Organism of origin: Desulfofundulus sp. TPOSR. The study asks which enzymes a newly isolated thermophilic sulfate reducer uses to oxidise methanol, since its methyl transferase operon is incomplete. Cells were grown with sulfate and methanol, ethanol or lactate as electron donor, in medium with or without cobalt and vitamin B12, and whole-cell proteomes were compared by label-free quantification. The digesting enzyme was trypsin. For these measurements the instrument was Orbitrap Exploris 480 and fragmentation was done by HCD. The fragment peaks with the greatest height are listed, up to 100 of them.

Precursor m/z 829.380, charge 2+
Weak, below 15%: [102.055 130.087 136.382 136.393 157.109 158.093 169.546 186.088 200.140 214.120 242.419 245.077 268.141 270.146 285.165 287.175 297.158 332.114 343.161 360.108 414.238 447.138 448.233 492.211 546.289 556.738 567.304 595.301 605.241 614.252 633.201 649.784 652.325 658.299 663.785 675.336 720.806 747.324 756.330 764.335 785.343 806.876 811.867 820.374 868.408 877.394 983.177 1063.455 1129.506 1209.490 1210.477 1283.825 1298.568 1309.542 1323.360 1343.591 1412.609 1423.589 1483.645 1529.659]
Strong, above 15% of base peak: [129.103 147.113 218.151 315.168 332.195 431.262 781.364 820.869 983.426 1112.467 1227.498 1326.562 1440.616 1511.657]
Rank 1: RQYFGESDEDVNAK, almost certain, 99%
Elemental formula: C70H104N20O27; Bonds covered: 12 of 13; Precursor neutral mass: 1656.745 Da
Peaks accounted for:
147.113	y(1) +K
218.151	y(2) +A
332.195	y(3) +N
431.262	y(4) +V
546.289	y(5) +D
675.336	y(6) +E
877.394	y(8) +SD
1063.455	y(10) +GE
285.165	b(2) +RQ
448.233	b(3) +Y
595.301	b(4) +F
652.325	b(5) +G
781.364	b(6) +E
868.408	b(7) +S
983.426	b(8) +D
492.211	b(8)²⁺
1112.467	b(9) +E
556.738	b(9)²⁺
1227.498	b(10) +D
614.252	b(10)²⁺
1326.562	b(11) +V
663.785	b(11)²⁺
1440.616	b(12) +N
720.806	b(12)²⁺
1511.657	b(13) +A
756.330	b(13)²⁺
129.103	y(1)-H2O
130.087	y(1)-NH3
200.140	y(2)-H2O
315.168	y(3)-NH3
414.238	y(4)-NH3
658.299	y(6)-NH3
1483.645	y(13)-H2O
268.141	b(2)-NH3
764.335	b(6)-NH3
1209.490	b(10)-H2O
1210.477	b(10)-NH3
605.241	b(10)-H2O²⁺
1309.542	b(11)-NH3
1423.589	b(12)-NH3
747.324	b(13)-H2O²⁺
567.304	a(4)
1298.568	a(11)
1412.609	a(12)
820.374	parent-H2O²⁺
820.869	parent-NH3²⁺
158.093	internal NA-CO
186.088	internal NA
214.120	internal VN
245.077	internal DE
360.108	internal DED
447.138	internal SDED
102.055	E immonium